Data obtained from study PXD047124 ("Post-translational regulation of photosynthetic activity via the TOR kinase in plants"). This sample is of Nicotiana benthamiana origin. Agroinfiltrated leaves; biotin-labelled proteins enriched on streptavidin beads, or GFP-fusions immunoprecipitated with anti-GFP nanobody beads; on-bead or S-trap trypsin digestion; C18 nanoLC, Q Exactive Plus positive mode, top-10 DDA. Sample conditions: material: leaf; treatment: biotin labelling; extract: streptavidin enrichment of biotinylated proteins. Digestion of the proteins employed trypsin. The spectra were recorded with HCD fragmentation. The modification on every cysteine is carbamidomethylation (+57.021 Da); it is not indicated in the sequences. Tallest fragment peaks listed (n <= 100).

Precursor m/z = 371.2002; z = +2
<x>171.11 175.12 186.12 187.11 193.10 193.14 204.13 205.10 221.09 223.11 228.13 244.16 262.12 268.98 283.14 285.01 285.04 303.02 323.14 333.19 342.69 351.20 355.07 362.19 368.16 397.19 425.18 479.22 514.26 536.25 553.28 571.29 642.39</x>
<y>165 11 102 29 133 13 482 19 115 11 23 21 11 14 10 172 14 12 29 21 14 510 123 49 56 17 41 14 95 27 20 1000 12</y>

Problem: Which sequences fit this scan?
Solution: GLGYFGK, almost certain

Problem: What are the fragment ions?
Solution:
  171.11 b2
  186.12 y2-H2O
  187.11 y2-NH3
  193.10 internal GY-CO
  204.13 y2
  205.10 internal FG
  221.09 internal GY
  228.13 b3
  333.19 y3-H2O
  342.69 y6 2+
  351.20 y3
  362.19 prec-H2O 2+
  368.16 internal GYF
  425.18 internal GYFG
  514.26 y4
  571.29 y5

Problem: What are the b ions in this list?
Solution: b2 and b3.

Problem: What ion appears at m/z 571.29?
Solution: The ion y5 gives the peak at m/z 571.29; it corresponds to the last 5 residues (GYFGK), charge 1+.

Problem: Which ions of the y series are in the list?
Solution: y2, y3, y4, y5 and y6.